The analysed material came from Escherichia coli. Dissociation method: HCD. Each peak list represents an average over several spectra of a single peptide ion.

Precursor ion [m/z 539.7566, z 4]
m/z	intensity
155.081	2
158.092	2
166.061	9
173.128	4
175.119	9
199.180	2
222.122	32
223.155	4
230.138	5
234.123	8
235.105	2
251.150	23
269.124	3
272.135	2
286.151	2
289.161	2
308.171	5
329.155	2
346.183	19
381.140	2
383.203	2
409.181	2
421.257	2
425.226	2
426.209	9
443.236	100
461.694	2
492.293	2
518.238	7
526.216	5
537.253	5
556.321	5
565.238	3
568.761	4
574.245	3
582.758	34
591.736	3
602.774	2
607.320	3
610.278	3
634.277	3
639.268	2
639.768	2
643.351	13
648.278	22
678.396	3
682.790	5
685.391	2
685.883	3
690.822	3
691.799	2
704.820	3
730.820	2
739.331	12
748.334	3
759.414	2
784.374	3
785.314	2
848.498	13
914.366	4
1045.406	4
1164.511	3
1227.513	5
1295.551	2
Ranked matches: {"IHGLADCM(+57.02)QGEM(+57.02)ISLPGNR": "85%", "IHGLADCM(+57.02)QGE(+57.02)MISLPGNR": "10%"}
Modified residues: carbamidomethylation on M8 and carbamidomethylation on M12
Formula: C88H146N28O29S3
Backbone bonds with an ion: 11 of 18
Protein match: ATP synthase subunit alpha (atpA, P0ABB0)
Organism: Escherichia coli
Order taken from the database: I1-H2, C7-I13
Peak labels (first sequence):
155.081	2	PG internal
158.092	2	y1-NH3
166.061	9	n/a
173.128	4	n/a
175.119	9	y1
199.180	2	n/a
222.122	32	y4^2
223.155	4	a2
230.138	5	n/a
234.123	8	n/a
235.105	2	n/a
251.150	23	b2
269.124	3	PGN internal
272.135	2	y2-NH3
286.151	2	n/a
289.161	2	y2
308.171	5	b3
329.155	2	y3-NH3
346.183	19	y3
381.140	2	n/a
383.203	2	n/a
409.181	2	n/a
421.257	2	b4
425.226	2	y4-H2O
426.209	9	y4-NH3
443.236	100	y4
461.694	2	n/a
492.293	2	b5
518.238	7	n/a
526.216	5	n/a
537.253	5	n/a
556.321	5	y5
565.238	3	n/a
568.761	4	n/a
574.245	3	n/a
582.758	34	n/a
591.736	3	n/a
602.774	2	n/a
607.320	3	b6
610.278	3	n/a
634.277	3	n/a
639.268	2	n/a
639.768	2	n/a
643.351	13	y6
648.278	22	n/a
678.396	3	n/a
682.790	5	n/a
685.391	2	n/a
685.883	3	n/a
690.822	3	n/a
691.799	2	n/a
704.820	3	n/a
730.820	2	n/a
739.331	12	n/a
748.334	3	b13-H2O^2
759.414	2	n/a
784.374	3	n/a
785.314	2	n/a
848.498	13	n/a
914.366	4	n/a
1045.406	4	n/a
1164.511	3	n/a
1227.513	5	n/a
1295.551	2	n/a